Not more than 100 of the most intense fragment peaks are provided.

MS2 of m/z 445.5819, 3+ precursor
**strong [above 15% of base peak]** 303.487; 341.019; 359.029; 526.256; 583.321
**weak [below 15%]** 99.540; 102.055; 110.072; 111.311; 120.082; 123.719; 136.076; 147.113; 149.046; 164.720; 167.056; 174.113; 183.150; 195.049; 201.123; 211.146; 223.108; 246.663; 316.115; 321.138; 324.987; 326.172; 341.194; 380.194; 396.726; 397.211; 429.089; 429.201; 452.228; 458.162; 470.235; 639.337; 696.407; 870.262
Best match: PLDAELIIEHGK
Conf.: near certain, 99%
Close rivals: n/a
Mass error: -0.2 ppm; Share of listed intensity explained: 38%; Bond coverage: 9 of 11; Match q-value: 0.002; Neutral mass: 1333.724 Da; Residues the ladder does not order: P1-L2, H10-G11
What each peak is:
147.113: y1
341.194: y3
470.235: y4
583.321: y5
696.407: y6
211.146: b2
326.172: b3
397.211: b4
526.256: b5
639.337: b6
452.228: y4-H2O
183.150: a2
316.115: int DAE
380.194: int IEH
429.201: int LDAE
102.055: imm(E)
110.072: imm(H)

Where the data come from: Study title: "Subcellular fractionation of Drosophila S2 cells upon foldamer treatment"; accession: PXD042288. The sample material stems from Drosophila melanogaster. The sample: material: cultured cells; medium: Schneider's Drosophila medium; time: 48 h. The protein sample was treated with trypsin for digestion. MS/MS on Q Exactive HF, fragmentation by HCD.